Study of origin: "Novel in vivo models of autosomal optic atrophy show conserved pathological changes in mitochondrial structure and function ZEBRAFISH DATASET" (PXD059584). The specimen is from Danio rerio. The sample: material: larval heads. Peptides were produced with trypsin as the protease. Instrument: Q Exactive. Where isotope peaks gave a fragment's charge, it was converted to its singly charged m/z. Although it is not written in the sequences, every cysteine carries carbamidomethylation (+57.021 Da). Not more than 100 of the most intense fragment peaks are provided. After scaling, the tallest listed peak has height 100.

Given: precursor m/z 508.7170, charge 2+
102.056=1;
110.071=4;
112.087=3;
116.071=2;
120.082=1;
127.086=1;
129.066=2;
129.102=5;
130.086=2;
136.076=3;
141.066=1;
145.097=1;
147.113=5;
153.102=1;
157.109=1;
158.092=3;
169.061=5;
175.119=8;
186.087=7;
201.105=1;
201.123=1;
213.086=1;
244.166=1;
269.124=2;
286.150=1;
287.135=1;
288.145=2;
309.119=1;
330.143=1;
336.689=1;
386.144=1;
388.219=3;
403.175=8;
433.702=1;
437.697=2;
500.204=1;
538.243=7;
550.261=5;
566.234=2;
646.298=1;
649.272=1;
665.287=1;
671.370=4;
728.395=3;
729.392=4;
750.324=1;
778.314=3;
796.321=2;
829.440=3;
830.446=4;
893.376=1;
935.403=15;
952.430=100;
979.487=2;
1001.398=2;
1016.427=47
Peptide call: RMDYM(+15.99)ER
Estimated probability: 0.90
Modified residues: oxidation on M5 | Elemental formula: C40H65N13O14S2 | Error: -2.1 ppm | Share of listed intensity explained: 34% | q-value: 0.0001 | Observed mass: 1015.419 Da | Residues the ladder does not order: R1-M2, M5-E6
Peaks accounted for: immonium E (102.06), immonium R-NH3 (112.09), immonium Y (136.08), y1-H2O (157.11), y1-NH3 (158.09), y1 (175.12), y2-H2O (286.15), y2-NH3 (287.14), b2 (288.15), b3-NH3 (386.14), b3 (403.18), precursor-NH3++ (500.20), a4 (538.24), y4-CH4SO (550.26), b4 (566.23), b5-CH4SO (649.27), y5-CH4SO (665.29), b6-CH4SO (778.31), precursor (1016.43)